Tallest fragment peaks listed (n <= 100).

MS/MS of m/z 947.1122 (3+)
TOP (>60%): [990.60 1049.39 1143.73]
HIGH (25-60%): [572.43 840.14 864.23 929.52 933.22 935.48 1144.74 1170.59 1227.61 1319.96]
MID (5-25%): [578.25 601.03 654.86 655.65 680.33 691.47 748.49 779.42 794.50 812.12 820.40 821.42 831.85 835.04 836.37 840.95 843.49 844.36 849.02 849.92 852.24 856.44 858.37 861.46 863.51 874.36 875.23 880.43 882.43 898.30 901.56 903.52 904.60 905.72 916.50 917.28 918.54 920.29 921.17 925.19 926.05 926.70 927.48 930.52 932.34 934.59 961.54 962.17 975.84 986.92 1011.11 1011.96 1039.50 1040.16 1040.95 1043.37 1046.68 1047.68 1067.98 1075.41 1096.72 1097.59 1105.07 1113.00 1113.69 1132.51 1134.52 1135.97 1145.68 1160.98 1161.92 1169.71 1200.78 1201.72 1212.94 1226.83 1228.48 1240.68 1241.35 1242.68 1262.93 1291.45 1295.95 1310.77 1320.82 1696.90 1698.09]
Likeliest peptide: GSNTC(+57.02)ELVFEDC(+57.02)K(+57.02)VPAANVLSQESK (about even); else GSNTC(+57.02)ELVFED(+57.02)C(+57.02)KVPAANVLSQESK (less likely)
These differ only in where the modification sits.
Measured neutral mass: 2838.315 Da
Explained peaks (best match):
m/z 578.25: y5
m/z 691.47: y6
m/z 904.60: y8
m/z 1046.68: y10
m/z 1143.73: y11
m/z 572.43: y11++
m/z 1242.68: y12
m/z 794.50: y14++
m/z 852.24: y15++
m/z 916.50: y16++
m/z 1039.50: y18++
m/z 1240.68: y21++
m/z 1291.45: y22++
m/z 861.46: b8
m/z 849.02: b14++
m/z 933.22: b16++
m/z 844.36: b8-NH3
m/z 905.72: y8 M+1
m/z 1144.74: y11 M+1

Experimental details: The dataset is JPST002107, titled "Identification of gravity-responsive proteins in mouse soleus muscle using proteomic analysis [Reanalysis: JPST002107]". Source species: Mus musculus. Sample details: strain: C57BL/6J; material: soleus muscle; treatment: hypergravity. Proteins were proteolysed with trypsin. Measured on LTQ Orbitrap Elite. Fragment tolerance: 0.5 m/z.